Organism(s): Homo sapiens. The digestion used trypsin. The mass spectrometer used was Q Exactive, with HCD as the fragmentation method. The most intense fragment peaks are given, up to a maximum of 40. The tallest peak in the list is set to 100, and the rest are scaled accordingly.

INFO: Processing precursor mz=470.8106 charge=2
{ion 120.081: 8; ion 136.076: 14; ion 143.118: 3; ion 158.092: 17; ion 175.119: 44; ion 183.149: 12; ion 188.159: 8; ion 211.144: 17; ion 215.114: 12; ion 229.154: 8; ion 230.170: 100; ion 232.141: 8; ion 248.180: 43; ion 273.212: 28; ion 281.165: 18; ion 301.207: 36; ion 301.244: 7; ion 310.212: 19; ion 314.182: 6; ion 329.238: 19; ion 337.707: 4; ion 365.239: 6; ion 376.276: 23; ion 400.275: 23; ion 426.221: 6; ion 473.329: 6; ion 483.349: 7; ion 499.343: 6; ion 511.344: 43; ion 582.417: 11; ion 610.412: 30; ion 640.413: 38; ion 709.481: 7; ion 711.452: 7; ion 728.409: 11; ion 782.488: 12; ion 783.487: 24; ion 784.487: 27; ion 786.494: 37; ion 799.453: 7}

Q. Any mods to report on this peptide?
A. Yes; a TMT 6/10/11-plex tag on the N-terminus.

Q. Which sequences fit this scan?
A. [TMT6plex]-APLVVGR - near certain, 98%

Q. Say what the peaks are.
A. 175.12 (y1) | 232.14 (y2) | 640.41 (y6) | 301.21 (b1) | 511.34 (b3) | 610.41 (b4) | 709.48 (b5) | 158.09 (y1-NH3) | 215.11 (y2-NH3) | 314.18 (y3-NH3) | 273.21 (a1) | 483.35 (a3) | 582.42 (a4) | 310.21 (int(PLV)) | 230.17 (intact tag)

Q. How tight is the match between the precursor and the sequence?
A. The computed m/z is 470.8107; the error is therefore -0.2 ppm.

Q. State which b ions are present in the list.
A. b1, b3, b4 and b5.

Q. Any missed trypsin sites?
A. No, none.

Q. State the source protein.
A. Glycosaminoglycan xylosylkinase (FAM20B, O75063), residues 162 to 168.